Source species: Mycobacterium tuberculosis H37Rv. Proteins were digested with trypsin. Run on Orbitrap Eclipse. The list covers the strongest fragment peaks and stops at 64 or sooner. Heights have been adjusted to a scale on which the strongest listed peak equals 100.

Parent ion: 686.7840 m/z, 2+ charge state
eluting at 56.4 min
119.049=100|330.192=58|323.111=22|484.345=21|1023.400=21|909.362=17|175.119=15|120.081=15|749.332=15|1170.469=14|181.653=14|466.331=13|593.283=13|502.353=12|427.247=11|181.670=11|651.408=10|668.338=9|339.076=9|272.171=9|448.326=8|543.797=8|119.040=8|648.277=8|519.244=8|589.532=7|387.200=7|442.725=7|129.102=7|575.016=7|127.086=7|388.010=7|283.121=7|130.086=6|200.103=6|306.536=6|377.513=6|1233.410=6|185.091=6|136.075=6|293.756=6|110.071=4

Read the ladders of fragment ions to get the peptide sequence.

Precursor m/z 686.7840 at 2+ works out to 1371.553 Da neutral mass.

The y series is read from the C-terminus and starts from water plus a proton (19.018):
y1 175.119: +156.101 = R
y2 272.171: +97.052 = P
y4 519.244: +247.073 = tentatively C(+57.02) + S, order unknown
y5 648.277: +129.033 = E
y6 749.332: +101.055 = T
y7 909.362: +160.030 = C(+57.02)
y8 1023.400: +114.038 = N
y9 1170.469: +147.069 = F
What remains between the final y ion and the whole peptide (MH+)? 202.09 = tentatively A + M, or T + T, order unknown

From these steps alone: [gap 202.09]FNC(+57.02)TE[gap 247.073]PR.

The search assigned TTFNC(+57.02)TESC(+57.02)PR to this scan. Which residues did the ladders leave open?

The gap of 202.09 is TT, calculated 202.095.
The gap of 247.073 is SC(+57.02), calculated 247.063.
Peptide mass: 1371.555 Da (calculated).

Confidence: 0.99
Matched peaks: 120.08 -> imm. F, 175.12 -> y1, 185.09 -> b2-18, 272.17 -> y2, 519.24 -> y4, 648.28 -> y5, 749.33 -> y6, 909.36 -> y7, 1023.40 -> y8, 1170.47 -> y9